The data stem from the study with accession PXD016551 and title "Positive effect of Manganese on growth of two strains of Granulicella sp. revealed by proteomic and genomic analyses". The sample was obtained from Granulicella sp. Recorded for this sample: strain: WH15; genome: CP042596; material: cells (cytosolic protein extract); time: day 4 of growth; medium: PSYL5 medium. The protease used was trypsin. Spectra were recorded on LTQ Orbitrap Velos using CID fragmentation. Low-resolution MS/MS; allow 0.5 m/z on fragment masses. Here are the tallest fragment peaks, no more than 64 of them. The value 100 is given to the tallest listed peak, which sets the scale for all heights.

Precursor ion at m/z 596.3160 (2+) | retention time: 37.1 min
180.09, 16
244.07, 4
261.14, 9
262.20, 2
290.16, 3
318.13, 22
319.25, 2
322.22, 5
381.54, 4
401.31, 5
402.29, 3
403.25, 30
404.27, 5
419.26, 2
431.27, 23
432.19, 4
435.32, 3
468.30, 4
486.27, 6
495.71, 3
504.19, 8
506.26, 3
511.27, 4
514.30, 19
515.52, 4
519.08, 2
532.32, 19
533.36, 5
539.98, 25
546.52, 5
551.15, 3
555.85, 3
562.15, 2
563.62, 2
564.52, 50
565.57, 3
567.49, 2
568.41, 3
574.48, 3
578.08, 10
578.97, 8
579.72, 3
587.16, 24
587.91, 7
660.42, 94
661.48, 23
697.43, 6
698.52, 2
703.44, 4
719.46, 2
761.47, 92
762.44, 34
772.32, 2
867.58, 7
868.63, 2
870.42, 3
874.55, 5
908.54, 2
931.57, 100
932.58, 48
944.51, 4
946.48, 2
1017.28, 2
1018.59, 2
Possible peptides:
1) IM[+15.9949]GITPQIM[+15.9949]R	confident, 99%
Mods: oxidation on M2 and oxidation on M9
Theoretical neutral mass: 1190.6152 Da
Precursor error: +1.9 ppm
Matched intensity: 73%
Observed mass: 1190.617 Da
Matched peaks:
180.09, 16 "?"
244.07, 4 "?"
261.14, 9 "b(2)"
262.20, 2 "?"
290.16, 3 "a(3)"
318.13, 22 "b(3)"
319.25, 2 "?"
322.22, 5 "y(2)"
381.54, 4 "?"
401.31, 5 "?"
402.29, 3 "?"
403.25, 30 "a(4)"
404.27, 5 "?"
419.26, 2 "?"
431.27, 23 "b(4)"
432.19, 4 "b(4) M+1"
435.32, 3 "y(3)"
468.30, 4 "?"
486.27, 6 "?"
495.71, 3 "?"
504.19, 8 "?"
506.26, 3 "?"
511.27, 4 "?"
514.30, 19 "b(5)-H2O"
515.52, 4 "?"
519.08, 2 "?"
532.32, 19 "b(5)"
533.36, 5 "b(5) M+1"
539.98, 25 "y(9)^2"
546.52, 5 "?"
551.15, 3 "?"
555.85, 3 "?"
562.15, 2 "?"
563.62, 2 "?"
564.52, 50 "?"
565.57, 3 "?"
567.49, 2 "?"
568.41, 3 "?"
574.48, 3 "?"
578.08, 10 "?"
578.97, 8 "?"
579.72, 3 "?"
587.16, 24 "parent-H2O^2"
587.91, 7 "?"
660.42, 94 "y(5)"
661.48, 23 "y(5) M+1"
697.43, 6 "?"
698.52, 2 "?"
703.44, 4 "?"
719.46, 2 "?"
761.47, 92 "y(6)"
762.44, 34 "y(6) M+1"
772.32, 2 "?"
867.58, 7 "?"
868.63, 2 "?"
870.42, 3 "b(8)"
874.55, 5 "y(7)"
908.54, 2 "?"
931.57, 100 "y(8)"
932.58, 48 "y(8) M+1"
944.51, 4 "?"
946.48, 2 "?"
1017.28, 2 "?"
1018.59, 2 "?"